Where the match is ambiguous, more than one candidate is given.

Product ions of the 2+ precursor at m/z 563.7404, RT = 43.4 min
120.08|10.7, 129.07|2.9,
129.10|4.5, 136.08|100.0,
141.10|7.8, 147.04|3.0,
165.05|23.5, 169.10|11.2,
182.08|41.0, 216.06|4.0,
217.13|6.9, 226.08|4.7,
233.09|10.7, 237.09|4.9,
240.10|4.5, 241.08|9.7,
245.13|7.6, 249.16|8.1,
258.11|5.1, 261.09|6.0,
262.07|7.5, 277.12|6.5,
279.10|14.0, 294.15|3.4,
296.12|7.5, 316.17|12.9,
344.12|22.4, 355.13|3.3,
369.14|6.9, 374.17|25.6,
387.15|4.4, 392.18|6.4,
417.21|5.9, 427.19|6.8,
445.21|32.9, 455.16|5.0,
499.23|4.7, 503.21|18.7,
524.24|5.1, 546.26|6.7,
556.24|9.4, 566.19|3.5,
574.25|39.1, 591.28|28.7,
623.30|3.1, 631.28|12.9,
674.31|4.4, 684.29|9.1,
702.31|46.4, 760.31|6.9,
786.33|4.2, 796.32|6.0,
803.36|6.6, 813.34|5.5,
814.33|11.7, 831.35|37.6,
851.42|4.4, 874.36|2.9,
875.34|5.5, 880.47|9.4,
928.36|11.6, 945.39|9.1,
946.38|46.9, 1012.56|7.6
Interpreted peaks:
imm. Y 136.08
a2 141.10
b2 169.10
y1 182.08
internal-PF-CO 217.13
internal-EQ-H2O 240.10
internal-PF 245.13
internal-EQ 258.11
internal-FE 277.12
y2-NH3 279.10
y2 296.12
b3 316.17
internal-EEQ-H2O 369.14
internal-PFE 374.17
internal-EEQ 387.15
a4 417.21
b4-H2O 427.19
b4 445.21
internal-PFEE 503.21
a5 546.26
b5-H2O 556.24
b5 574.25
internal-PFEEQ 631.28
a6 674.31
b6 702.31
a7 803.36
b7-H2O 813.34
b7-NH3 814.33
b7 831.35
b8-NH3 928.36
b8 945.39
Possible peptides:
* APFEEQENY [0.95]
Theoretical neutral mass: 1125.4615 Da | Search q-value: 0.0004 | From protein: Zinc finger protein 277 (ZNF277, Q9NRM2) | Protein positions: 125-133 | Species: Homo sapiens | Neutral mass: 1125.466 Da | Residues the ladder does not order: A1-P2

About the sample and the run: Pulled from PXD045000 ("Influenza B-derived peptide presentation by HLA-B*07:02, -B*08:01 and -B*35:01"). The sample was prepared from Homo sapiens. The peptides under study were measured in the absence of a protease digestion step. Acquisition instrument: Q Exactive.